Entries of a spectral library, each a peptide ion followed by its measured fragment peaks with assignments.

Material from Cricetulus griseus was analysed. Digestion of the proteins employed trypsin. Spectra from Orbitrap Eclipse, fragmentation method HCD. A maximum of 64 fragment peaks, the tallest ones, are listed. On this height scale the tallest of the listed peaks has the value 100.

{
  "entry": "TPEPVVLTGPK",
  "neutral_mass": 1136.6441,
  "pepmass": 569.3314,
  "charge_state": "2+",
  "mass_to_charge": [810.510, 199.108, 939.553, 405.759, 518.807, 227.103, 328.151, 171.113, 614.389, 515.320, 706.862, 722.429, 943.541, 738.862, 713.457, 201.124, 402.236, 195.088, 229.119, 129.103, 301.188, 721.426, 771.383, 185.165, 921.542, 310.141, 803.383, 560.324, 842.402, 175.119, 120.081, 679.310, 284.125, 1036.604, 197.129, 181.098, 379.235, 169.134, 509.802, 750.348, 147.113, 136.076, 244.166, 686.349, 361.719, 615.310, 407.230, 266.114, 155.082, 670.390, 343.235, 209.093, 280.166, 341.219, 110.072, 213.160, 302.135, 689.327, 550.268, 747.409, 435.240, 178.061, 167.093, 296.198],
  "i": [100, 34, 24, 23, 22, 20, 20, 17, 14, 13, 13, 13, 12, 11, 9, 9, 9, 7, 7, 7, 6, 6, 6, 6, 6, 5, 5, 5, 5, 4, 4, 4, 4, 4, 4, 4, 4, 4, 3, 3, 3, 3, 3, 3, 3, 3, 3, 3, 3, 3, 3, 3, 3, 3, 3, 2, 2, 2, 2, 2, 2, 2, 2, 2],
  "ann": ["y8", "b2", "y9", "y8++", "y10++", "PE internal", "b3", "a2", "y6", "y5", "", "", "", "", "y7", "", "y4", "", "", "y1-H2O", "y3", "", "", "VL-CO internal", "y9-H2O", "b3-H2O", "", "prec-H2O++", "", "", "", "", "", "y10", "PV internal", "b2-H2O", "", "PV-CO internal", "y10-H2O++", "", "y1", "", "y2", "", "", "", "", "", "GP internal", "", "", "PE-H2O internal", "", "", "", "VL internal", "", "", "", "", "", "", "", "PVV internal"]
}
Confidence in the match: confident